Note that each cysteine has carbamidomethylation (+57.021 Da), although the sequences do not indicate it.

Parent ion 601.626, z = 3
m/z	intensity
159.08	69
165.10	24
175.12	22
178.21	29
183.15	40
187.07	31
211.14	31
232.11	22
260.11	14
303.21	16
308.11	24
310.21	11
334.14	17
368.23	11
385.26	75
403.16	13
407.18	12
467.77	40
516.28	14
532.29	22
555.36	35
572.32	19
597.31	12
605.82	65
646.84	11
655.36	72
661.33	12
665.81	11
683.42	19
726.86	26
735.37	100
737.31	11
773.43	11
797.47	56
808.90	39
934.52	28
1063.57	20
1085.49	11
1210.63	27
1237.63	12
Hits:
1. DAFCVFEHNQGLPLR	confident
Modified residues: only the fixed ones | Explained intensity: 83% | Order not fixed by the main ion series: D1-A2, G11-L12, P13-L14
Fragment matches: 159.08 a2+ | 175.12 y1+ | 183.15 int. LP-CO | 187.07 b2+ | 211.14 int. LP | 232.11 int. CV-CO | 260.11 int. CV | 308.11 int. FC | 334.14 b3+ | 368.23 y3-NH3+ | 385.26 y3+ | 407.18 int. FCV | 467.77 y8++ | 532.29 y9++ | 555.36 y5+ | 597.31 y10-NH3++ | 605.82 y10++ | 646.84 y11-NH3++ | 655.36 y11++ | 683.42 y6+ | 726.86 y12-NH3++ | 735.37 y12++ | 797.47 y7+ | 808.90 y13++ | 934.52 y8+ | 1063.57 y9+ | 1210.63 y10+

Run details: The sample was taken from Macaca mulatta. High Select depletion of abundant plasma proteins, detergent-cocktail extraction, precipitation and on-pellet trypsin digestion (SEPOD); nano-LC on 65 cm CSH C18 column, 180 min gradient, Orbitrap Fusion Lumos DDA, 240k MS1, HCD MS2 in Orbitrap. Recorded for this sample: material: depleted plasma; health: cortical injury of primary motor cortex; time: 14 days after injury (before second infusion). The peptides result from digestion with trypsin. Fragmentation: HCD; instrument: Orbitrap Fusion Lumos.